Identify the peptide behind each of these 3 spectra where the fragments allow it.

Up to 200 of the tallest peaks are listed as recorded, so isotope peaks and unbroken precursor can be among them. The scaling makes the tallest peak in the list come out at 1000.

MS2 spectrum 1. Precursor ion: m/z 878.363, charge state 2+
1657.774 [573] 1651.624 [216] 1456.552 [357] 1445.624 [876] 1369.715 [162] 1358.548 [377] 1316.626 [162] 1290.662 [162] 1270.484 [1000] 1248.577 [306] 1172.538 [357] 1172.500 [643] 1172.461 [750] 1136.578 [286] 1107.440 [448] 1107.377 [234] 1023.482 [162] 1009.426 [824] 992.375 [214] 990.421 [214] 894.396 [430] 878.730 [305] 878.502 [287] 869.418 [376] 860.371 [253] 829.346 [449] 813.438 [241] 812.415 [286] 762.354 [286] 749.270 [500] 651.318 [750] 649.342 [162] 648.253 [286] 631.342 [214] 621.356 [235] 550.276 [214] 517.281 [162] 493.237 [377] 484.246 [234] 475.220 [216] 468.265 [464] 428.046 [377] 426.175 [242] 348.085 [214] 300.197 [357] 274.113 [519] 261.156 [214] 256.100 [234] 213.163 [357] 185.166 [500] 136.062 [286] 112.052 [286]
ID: LVSWYDNETGYS[+79.9663]NK (prob. 0.99)
Intensity explained: 47%
Protein's organism: Escherichia coli
Labelled peaks: 1270.484 y_10; 1445.624 y_12-H3PO4; 1009.426 y_9-H3PO4; 651.318 y_6-H3PO4; 1172.500 y_10-H3PO4; 185.166 a_2; 468.265 b_4-H2O; 894.396 y_8-H3PO4; 1358.548 y_11-H3PO4; 493.237 y_4-H3PO4; 213.163 b_2; 300.197 b_3; 1456.552 y_11; 648.253 y_5; 261.156 y_2; 550.276 y_5-H3PO4; 631.342 b_5-H2O; 990.421 b_8-NH3; 992.375 y_8; 649.342 b_5

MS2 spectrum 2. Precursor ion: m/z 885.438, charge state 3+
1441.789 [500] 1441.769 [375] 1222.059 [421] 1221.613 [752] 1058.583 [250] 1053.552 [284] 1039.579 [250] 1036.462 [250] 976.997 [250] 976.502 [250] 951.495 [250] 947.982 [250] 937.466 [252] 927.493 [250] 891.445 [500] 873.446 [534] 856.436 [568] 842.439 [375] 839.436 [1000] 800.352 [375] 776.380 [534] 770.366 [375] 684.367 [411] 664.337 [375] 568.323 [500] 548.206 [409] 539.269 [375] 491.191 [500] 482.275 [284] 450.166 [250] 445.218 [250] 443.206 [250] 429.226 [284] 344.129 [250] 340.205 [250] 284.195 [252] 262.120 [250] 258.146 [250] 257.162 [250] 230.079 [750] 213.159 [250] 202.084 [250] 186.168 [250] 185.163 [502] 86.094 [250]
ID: VINDNFGIIEGLMTTVHATT[+79.9663]ATQK (prob. 0.45); else VINDNFGIIEGLMTTVHAT[+79.9663]TATQK (prob. 0.20); else VINDNFGIIEGLMTTVHATTAT[+79.9663]QK (prob. 0.20)
The doubt is over which residue is modified.
Protein's organism: Escherichia coli
Labelled peaks, assuming the first: 839.436 y_8-H3PO4; 856.436 b_8-NH3; 873.446 b_8; 185.163 a_2; 491.191 int. NDNF; 891.445 y_16^2+; 770.366 y_14^2+; 800.352 y_7; 842.439 y_16-H3PO4^2+; 1441.769 y_14-H3PO4; 284.195 int. GII; 86.094 imm L/I; 213.159 b_2; 257.162 y_2-H2O; 258.146 y_2-NH3; 927.493 y_18-H3PO4^2+; 947.982 y_17^2+; 1036.462 y_9

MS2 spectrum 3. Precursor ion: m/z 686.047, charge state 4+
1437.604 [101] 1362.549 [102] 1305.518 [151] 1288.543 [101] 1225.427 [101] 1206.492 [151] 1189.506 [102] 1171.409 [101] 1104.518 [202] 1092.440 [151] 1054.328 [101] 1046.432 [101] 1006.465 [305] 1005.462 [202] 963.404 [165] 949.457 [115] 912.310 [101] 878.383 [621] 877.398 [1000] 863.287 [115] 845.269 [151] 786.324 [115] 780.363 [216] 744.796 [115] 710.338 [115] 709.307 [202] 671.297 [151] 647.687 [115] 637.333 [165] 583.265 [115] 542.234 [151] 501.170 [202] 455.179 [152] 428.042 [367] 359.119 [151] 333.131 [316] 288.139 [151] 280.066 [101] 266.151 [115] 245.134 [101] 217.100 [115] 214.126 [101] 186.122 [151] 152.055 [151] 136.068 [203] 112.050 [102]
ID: NVGSFDNNDENVGSGMVGAPAC[+57.0215]GDVMK (prob. 0.90)
Intensity explained: 33%
Protein's organism: Escherichia coli
Labelled peaks: 877.398 y_8; 709.307 y_6; 1005.462 y_10; 1104.518 y_11; 963.404 b_9; 186.122 a_2; 288.139 int. GMV; 1092.440 b_10; 1206.492 b_11; 1305.518 b_12; 1362.549 b_13; 1288.543 b_12-NH3

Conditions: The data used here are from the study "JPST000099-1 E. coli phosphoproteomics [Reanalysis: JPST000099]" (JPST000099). The origin of the sample is Escherichia coli. Recorded for this sample: extract: phosphopeptide enrichment. Proteins were proteolysed with trypsin. Instrument = TripleTOF 5600.